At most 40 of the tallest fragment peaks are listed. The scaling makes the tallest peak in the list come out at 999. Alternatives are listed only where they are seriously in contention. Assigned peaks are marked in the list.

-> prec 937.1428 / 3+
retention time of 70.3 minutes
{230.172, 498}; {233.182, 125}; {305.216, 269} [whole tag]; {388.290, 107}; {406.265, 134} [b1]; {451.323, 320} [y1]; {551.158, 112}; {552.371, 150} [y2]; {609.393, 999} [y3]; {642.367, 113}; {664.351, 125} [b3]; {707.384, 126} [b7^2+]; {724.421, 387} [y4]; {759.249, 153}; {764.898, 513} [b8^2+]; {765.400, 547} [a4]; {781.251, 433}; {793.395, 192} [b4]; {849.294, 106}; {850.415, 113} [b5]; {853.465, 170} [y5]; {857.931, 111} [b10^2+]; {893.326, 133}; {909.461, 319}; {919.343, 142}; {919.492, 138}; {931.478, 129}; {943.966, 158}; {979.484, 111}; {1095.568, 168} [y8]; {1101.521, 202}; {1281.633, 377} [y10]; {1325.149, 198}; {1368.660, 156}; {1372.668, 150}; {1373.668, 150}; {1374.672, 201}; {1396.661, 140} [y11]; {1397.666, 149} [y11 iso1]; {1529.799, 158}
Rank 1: (tmtpro)-TEEEGK(tmtpro)MDGEGNAEDGTK(tmtpro)
ID confidence: confident
Modifications: a TMTpro tag on the N-terminus, a TMTpro tag on K6 and a TMTpro tag on K18 | Formula: C97[13C]21H192N24[15N]6O45S | Theoretical neutral mass: 2808.3905 Da | Intensity explained: 56% | Backbone bonds with an ion: 12 of 17 | Protein match: Sodium channel regulatory subunit beta-2 (Scn2b, Q56A07) | Location: 198-215 | Protein's organism: Mus musculus | Order not fixed by the main ion series: K6-M7, G9-E10, G11-A13

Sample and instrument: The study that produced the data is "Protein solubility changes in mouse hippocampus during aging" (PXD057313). In terms of species, the sample is from Mus musculus. Hippocampal tissue fractions run on short gels, in-gel trypsin digestion, TMT18-plex labelling, pooled, basic pH RP fractionation, nano C18 90 min gradient LC-MS/MS on Orbitrap Exploris 480, data-dependent HCD. Recorded for this sample: run type: fraction series; material: hippocampus; fraction: 15. The protease used was trypsin. The instrument was Orbitrap Exploris 480, and the fragmentation method was HCD.